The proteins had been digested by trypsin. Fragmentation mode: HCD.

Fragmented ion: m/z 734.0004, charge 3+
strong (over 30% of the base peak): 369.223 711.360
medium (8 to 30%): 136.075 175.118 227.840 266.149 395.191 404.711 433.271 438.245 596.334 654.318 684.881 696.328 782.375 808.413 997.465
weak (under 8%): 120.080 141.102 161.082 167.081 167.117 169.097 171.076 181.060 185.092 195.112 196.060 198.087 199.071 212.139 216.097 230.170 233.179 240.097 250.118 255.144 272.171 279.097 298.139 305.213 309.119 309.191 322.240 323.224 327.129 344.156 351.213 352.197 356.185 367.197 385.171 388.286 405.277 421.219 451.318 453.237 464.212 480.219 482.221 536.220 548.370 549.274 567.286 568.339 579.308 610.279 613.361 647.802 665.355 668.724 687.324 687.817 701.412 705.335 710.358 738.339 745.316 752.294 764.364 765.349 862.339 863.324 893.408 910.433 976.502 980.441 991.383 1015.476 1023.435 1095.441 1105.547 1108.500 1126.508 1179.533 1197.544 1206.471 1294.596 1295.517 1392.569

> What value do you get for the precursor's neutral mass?
2198.979 Da, i.e. (m/z − 1.00728) × 3.

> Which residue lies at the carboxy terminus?
Arginine (R).

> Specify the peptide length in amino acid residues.
Length: 16 residues.

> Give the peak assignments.
711.360 is b3 | 369.223 is y3 | 433.271 is b1 | 654.318 is y6-98 | 136.075 is imm. Y | 596.334 is b2 | 808.413 is b4 | 997.465 is y9-98 | 395.191 is PPAE internal | 175.118 is y1 | 696.328 is y13-98(2+) | 438.245 is y4-98 | 782.375 is y7-98 | 266.149 is PPA internal | 567.286 is y5-98 | 1294.596 is y12-98 | 305.213 is cleaved tag | 169.097 is PA internal | 752.294 is y6 | 298.139 is PAE internal | 1126.508 is y10-98 | 279.097 is YD internal | 863.324 is y7-17 | 1197.544 is y11-98 | 976.502 is b6 | 216.097 is SQ internal | 195.112 is PP internal | 745.316 is y13(2+) | 1105.547 is b7 | 405.277 is a1 | 910.433 is y8-98 | 272.171 is y2 | 141.102 is PA-28 internal | 1095.441 is y9 | 255.144 is y2-17 | 352.197 is y3-17 | 647.802 is y12-98(2+) | 568.339 is a2 | 991.383 is y8-17 | 536.220 is y4 | 610.279 is PPAESQ internal | 482.221 is PPAES internal | 862.339 is y7-18 | 385.171 is PAES internal | 167.117 is PP-28 internal | 1295.517 is y11 | 579.308 is b2-17 | 198.087 is SQ-18 internal | 1206.471 is y10-18 | 344.156 is SQQ internal | 351.213 is y3-18 | 1392.569 is y12

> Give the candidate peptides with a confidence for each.
  [+304.2071]-QYDPPAESQQSES[+79.9663]PPR | almost certain

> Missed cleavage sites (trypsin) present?
Missed sites: 0.

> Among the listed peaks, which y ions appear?
y1, y2, y3, y4, y6, y9, y11, y12 and y13.

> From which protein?
Kinesin light chain 3 (KLC3, Q6P597), residues 155 to 170.